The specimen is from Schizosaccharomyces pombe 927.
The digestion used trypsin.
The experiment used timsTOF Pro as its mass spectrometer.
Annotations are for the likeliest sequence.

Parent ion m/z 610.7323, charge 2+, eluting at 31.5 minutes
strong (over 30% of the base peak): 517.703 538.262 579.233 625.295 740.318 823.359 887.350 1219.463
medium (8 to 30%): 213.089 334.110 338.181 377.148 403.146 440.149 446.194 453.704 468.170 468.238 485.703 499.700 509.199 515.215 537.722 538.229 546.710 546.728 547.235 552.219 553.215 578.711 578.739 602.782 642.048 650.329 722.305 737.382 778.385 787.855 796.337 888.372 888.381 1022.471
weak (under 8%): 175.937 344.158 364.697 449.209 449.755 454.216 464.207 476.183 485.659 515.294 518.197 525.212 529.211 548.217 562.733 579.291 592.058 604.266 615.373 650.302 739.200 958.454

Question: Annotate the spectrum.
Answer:
b3 334.110
y2 338.181
internal DSAE 403.146
y3-H2O 449.209
y8-CH4SO^2 485.703
y8^2 517.703
y4 538.262
y9^2 553.215
y5 625.295
y6-H2O 722.305
y6 740.318
y7-CH4SO 823.359
y7 887.350

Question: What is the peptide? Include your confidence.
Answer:
#1 DAM[+15.9949]M[+15.9949]DSAEYR	near certain

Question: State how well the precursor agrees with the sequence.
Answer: Against the calculated m/z of 610.7315, the error is +1.2 ppm.

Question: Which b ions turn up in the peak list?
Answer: b3.

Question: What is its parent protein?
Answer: ATP synthase subunit J, mitochondrial (atp18, O13931), residues 36 to 45.

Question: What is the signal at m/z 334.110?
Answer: The annotation at m/z 334.110 is b3, which stands for the first 3 residues (DAM), charge 1+.